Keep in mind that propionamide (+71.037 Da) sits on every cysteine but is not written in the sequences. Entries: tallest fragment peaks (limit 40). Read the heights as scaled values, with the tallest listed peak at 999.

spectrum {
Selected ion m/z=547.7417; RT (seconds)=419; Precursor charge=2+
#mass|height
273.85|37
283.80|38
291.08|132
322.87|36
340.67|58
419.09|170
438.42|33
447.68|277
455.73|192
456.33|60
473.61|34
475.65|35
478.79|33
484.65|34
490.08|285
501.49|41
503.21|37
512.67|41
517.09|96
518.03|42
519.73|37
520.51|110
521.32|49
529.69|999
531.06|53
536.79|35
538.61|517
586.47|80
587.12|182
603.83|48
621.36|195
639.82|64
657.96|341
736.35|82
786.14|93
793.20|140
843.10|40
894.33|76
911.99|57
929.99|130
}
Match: EATGDMAQGSK [99%]
PTMs: none | Elemental formula: C42H71N13O19S | Calculated mass: 1093.4710 Da | Share of listed intensity explained: 43% | Bonds covered: 7 of 10 | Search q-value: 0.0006 | Order taken from the database: E1-A2, G9-K11
Peak annotations: {"291.08": "y3", "419.09": "y4", "447.68": "y9^2+", "490.08": "y5", "538.61": "precursor-H2O^2+", "587.12": "b6-H2O", "621.36": "y6", "736.35": "y7", "786.14": "b8-H2O", "793.20": "y8", "894.33": "y9"}

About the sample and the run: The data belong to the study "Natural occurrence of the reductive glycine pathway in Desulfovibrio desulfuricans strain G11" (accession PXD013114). Origin (species): Desulfovibrio falkowii. Tests whether Desulfovibrio desulfuricans strain G11 fixes CO2 through the reductive glycine pathway. Label-free proteomes of cells grown autotrophically (H2/CO2/sulphate) were compared with cells grown heterotrophically with added acetate (acetate/H2/CO2/sulphate), in biological replicates; only two heterotrophic runs are in this set. Experimental condition: strain: G11 (DSM 7057); material: cells; medium: heterotrophic (acetate/H2/CO2/sulphate); time: late exponential phase. Proteolysis was carried out with trypsin. Fragmentation: CID; instrument: LTQ Orbitrap. Fragment masses are of low resolution, good to about 0.5 m/z.